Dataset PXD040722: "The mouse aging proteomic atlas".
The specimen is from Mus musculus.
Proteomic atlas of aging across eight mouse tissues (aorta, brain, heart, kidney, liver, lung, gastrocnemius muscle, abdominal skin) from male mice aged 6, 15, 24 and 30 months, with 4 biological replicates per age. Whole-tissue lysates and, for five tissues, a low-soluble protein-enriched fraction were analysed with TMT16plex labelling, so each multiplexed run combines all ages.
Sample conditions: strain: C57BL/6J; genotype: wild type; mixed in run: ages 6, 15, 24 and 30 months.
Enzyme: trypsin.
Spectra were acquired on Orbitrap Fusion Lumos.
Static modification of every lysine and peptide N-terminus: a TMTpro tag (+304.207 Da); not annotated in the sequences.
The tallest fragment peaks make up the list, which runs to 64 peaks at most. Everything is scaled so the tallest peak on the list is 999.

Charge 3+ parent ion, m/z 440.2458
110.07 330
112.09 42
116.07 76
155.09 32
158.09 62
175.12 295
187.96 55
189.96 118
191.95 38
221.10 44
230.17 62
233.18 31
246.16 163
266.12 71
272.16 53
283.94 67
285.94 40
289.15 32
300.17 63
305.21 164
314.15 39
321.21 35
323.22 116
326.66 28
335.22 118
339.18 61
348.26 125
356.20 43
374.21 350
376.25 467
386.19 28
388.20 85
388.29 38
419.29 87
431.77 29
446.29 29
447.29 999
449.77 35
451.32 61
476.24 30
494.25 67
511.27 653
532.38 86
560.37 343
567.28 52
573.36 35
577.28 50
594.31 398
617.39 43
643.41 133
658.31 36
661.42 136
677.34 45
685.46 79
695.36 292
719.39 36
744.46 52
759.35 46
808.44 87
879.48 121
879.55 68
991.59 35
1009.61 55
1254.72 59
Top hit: AALTM(ox)HQAR (near certain)
Modified residues: oxidation on M5
Formula: C49[13C]7H96N16[15N]2O16S
Error: +0.6 ppm
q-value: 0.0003
Protein: RUS family member 1 (Rusf1, Q91W34)
Position in protein: 210-218
Organism: Mus musculus
Neutral mass: 1317.716 Da
Ion assignments: b2 447.29, y4 511.27, b1 376.25, y5-CH4SO 594.31, y3 374.21, b3 560.37, immonium H 110.07, y1 175.12, y6-CH4SO 695.36, intact tag 305.21, y2 246.16, b4 661.42, b4-H2O 643.41, a1 348.26, y8-CH4SO 879.48, a2 419.29, y7-CH4SO 808.44, a3 532.38, internal HQ 266.12, y4-NH3 494.25, y1-NH3 158.09, b5-CH4SO 744.46, y6 759.35, y3-H2O 356.20, immonium R-NH3 112.09, y5 658.31